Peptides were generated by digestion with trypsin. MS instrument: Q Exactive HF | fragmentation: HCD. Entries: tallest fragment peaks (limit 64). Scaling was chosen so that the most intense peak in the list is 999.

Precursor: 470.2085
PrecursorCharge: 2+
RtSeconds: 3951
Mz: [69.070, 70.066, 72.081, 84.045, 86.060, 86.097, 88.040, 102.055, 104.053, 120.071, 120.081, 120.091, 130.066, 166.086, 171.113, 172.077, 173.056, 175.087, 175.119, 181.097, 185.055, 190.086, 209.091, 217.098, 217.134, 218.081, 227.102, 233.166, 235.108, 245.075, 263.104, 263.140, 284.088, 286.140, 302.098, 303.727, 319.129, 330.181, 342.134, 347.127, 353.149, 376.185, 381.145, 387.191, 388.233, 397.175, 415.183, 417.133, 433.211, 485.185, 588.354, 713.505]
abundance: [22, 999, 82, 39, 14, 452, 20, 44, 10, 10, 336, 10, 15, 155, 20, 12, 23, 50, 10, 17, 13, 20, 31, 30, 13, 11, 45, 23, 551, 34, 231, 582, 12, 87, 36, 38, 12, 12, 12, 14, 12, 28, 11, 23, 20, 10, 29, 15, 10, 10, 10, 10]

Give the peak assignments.
mz,ion
166.09,y1
263.14,y2
263.10,b2
376.19,b3
433.21,b4
88.04,a1
235.11,a2
171.11,int. IG
173.06,int. GD
209.09,int. EP-H2O
227.10,int. EP
245.08,int. DE
284.09,int. GDE-H2O
286.14,int. IGD
302.10,int. GDE
415.18,int. IGDE
70.07,imm(P)
84.05,imm(E-H2O)
86.10,imm(L/I)
102.06,imm(E)
120.08,imm(F)

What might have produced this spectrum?
DFIGDEPF - 0.90